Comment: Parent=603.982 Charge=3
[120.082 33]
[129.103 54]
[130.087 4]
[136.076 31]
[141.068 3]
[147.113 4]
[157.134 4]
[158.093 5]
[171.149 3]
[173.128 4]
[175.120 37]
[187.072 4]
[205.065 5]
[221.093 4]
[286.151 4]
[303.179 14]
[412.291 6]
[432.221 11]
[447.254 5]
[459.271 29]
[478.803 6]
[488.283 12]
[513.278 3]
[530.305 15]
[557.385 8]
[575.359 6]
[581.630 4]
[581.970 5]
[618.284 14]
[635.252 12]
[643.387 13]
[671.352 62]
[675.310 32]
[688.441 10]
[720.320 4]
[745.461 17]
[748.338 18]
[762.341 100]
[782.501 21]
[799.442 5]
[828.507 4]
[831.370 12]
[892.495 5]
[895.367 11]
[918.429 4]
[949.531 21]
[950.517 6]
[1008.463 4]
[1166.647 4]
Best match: KGLLYLGM(+15.99)GVSGGEEGAR 0.99
PTMs: oxidation on M8
Theoretical neutral mass: 1808.9091 Da
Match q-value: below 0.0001
Observed mass: 1808.924 Da
Stretches of unproven order: K1-L4, G13-E14, G16-A17
What each peak is:
175.12,y1
303.18,y3
432.22,y4
618.28,y6
675.31,y7
762.34,y8
918.43,y10
412.29,b4
575.36,b5
688.44,b6
745.46,b7
892.50,b8
949.53,b9
158.09,y1-NH3
286.15,y3-NH3
187.07,int GE
205.07,int GM(+15.99)
136.08,Y immonium

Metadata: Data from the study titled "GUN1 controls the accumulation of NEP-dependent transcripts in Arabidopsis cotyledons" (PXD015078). Sample origin: Arabidopsis thaliana. Sample conditions: strain: Col-0; genotype: wild type; material: seedlings (cotyledons); treatment: lincomycin; time: 6 days after sowing; extract: soluble protein fraction. Protease for the digest: trypsin. Instrument for these spectra: Q Exactive.